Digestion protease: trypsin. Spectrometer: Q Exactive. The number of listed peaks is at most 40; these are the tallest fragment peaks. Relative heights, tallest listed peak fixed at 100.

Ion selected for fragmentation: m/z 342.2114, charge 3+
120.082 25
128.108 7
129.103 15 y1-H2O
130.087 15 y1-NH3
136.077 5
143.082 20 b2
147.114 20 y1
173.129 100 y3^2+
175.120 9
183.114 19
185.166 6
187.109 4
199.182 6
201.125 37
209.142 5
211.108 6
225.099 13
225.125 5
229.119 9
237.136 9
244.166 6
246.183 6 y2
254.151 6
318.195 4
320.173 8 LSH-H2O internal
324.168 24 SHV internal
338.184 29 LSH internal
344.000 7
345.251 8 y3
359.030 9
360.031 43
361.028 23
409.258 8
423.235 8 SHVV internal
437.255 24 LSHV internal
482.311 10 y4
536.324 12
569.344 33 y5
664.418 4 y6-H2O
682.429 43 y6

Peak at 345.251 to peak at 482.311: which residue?
Observed difference: 137.060. Matching residue: histidine (H). Residue mass: 137.059.

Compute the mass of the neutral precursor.
Subtract 1.00728 from the m/z and multiply the result by 3: 1023.612 Da.

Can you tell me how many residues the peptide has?
10 residues long.

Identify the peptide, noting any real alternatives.
AASILSHVVK - almost certain

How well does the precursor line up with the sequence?
Calculation gives m/z 342.2098, hence an error of +4.6 ppm.